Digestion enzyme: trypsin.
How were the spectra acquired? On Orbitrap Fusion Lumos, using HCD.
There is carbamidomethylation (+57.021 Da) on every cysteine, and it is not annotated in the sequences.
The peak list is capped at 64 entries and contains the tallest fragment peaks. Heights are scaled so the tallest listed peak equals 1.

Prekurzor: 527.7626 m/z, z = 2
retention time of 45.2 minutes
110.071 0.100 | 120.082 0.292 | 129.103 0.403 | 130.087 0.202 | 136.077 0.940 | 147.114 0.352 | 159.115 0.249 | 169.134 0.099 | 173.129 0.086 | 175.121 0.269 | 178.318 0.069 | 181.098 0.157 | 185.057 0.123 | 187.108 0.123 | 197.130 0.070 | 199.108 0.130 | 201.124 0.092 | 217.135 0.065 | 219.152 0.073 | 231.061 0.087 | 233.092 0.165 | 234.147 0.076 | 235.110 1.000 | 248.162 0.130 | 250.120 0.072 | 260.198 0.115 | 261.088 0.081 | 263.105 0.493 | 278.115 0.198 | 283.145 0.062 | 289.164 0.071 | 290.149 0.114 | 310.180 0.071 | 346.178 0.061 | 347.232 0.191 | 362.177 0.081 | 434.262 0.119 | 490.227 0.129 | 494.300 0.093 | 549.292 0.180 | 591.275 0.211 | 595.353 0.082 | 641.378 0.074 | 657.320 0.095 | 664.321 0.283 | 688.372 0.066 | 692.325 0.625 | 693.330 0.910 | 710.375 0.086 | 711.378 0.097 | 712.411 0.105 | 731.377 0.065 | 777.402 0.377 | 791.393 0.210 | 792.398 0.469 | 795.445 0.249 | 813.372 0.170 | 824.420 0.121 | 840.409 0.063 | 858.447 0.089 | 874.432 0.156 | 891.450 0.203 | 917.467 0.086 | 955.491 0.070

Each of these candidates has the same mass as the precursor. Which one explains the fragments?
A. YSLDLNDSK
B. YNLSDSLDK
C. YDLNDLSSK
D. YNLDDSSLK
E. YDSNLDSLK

D = YNLDDSSLK.

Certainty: confident
Peaks accounted for:
y(1)-H2O: 129.103
y(1)-NH3: 130.087
immonium Y: 136.077
y(1): 147.114
a(2): 250.120
y(2): 260.198
b(2)-NH3: 261.088
b(2): 278.115
y(3): 347.232
y(4): 434.262
y(5): 549.292
y(6): 664.321
y(7): 777.402
y(8)-NH3: 874.432
y(8): 891.450